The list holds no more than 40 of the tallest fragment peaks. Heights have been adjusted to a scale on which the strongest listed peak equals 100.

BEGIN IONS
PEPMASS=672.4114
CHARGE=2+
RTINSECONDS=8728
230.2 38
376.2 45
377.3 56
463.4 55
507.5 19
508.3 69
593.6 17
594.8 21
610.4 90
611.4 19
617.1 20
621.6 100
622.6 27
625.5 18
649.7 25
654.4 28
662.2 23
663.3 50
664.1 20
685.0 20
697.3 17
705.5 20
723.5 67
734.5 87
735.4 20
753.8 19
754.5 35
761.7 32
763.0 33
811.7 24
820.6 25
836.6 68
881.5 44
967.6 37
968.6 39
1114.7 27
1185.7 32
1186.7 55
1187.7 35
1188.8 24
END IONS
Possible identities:
1. (tmt)-FMLLFSK(tmt): 99%
Mods: a TMT 6/10/11-plex tag on the N-terminus and a TMT 6/10/11-plex tag on K7
Chemical formula: C60[13C]8H108N10[15N]2O13S
Error: -0.5 ppm
Explained intensity: 60%
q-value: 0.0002
Protein match: Formin-like protein 3 (FMNL3, Q8IVF7)
Species: Homo sapiens
Neutral mass: 1342.808 Da
Fragment annotation: 376.2 = y1; 377.3 = b1; 463.4 = y2; 508.3 = b2; 610.4 = y3; 611.4 = y3 13C; 621.6 = b3; 622.6 = b3 13C; 663.3 = parent-H2O(2+); 705.5 = y4-H2O; 723.5 = y4; 734.5 = b4; 735.4 = b4 13C; 836.6 = y5; 881.5 = b5; 967.6 = y6; 968.6 = b6

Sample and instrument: In terms of species, the sample is from Homo sapiens. Digestion was done with trypsin. These are CID spectra acquired on Orbitrap Fusion. Fragments were measured at unit resolution, so match them within 0.5 m/z.